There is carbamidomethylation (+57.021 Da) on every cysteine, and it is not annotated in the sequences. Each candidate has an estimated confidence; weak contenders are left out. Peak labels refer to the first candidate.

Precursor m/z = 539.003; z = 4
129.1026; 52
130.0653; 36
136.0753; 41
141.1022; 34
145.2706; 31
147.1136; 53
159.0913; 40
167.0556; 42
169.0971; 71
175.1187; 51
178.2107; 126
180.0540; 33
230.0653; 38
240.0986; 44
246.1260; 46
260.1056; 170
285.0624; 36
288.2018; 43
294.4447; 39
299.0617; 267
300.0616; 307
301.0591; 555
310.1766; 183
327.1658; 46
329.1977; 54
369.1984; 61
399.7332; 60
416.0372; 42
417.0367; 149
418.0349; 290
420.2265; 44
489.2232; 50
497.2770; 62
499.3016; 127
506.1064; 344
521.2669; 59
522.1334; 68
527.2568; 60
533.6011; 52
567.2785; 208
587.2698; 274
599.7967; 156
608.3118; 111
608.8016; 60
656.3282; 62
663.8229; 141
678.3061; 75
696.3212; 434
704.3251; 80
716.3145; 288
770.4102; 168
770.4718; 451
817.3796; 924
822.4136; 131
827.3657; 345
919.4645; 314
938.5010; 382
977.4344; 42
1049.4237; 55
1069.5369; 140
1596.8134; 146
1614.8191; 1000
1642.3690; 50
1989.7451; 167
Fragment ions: [(147.1136, "y1 +K"), (310.1766, "y2 +Y"), (567.2785, "y4 +EQ"), (696.3212, "y5 +E"), (827.3657, "y6 +M"), (770.4102, "b7"), (938.5010, "b9 +PA"), (1069.5369, "b10 +M"), (599.7967, "b11++ +E"), (663.8229, "b12++ +Q"), (129.1026, "y1-H2O"), (420.2265, "y3-H2O"), (678.3061, "y5-H2O"), (327.1658, "b3-H2O"), (136.0753, "Y immonium")]
Call: KTDKEPAPAMEQMEEQYK
Match confidence: 0.99
Modified residues: none | Share of listed intensity explained: 24% | Bond coverage: 9 of 17 | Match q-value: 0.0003 | Source protein: Chromatin assembly factor 1 subunit B (LOC113497710, A0A7E5VXY1) | Position in protein: 96-113 | Precursor neutral mass: 2151.983 Da

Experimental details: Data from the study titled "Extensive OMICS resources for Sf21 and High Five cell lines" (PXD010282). The study covers Spodoptera frugiperda and Trichoplusia ni. Digestion protease: trypsin. The software merged each recognised isotope cluster into one peak at charge 1.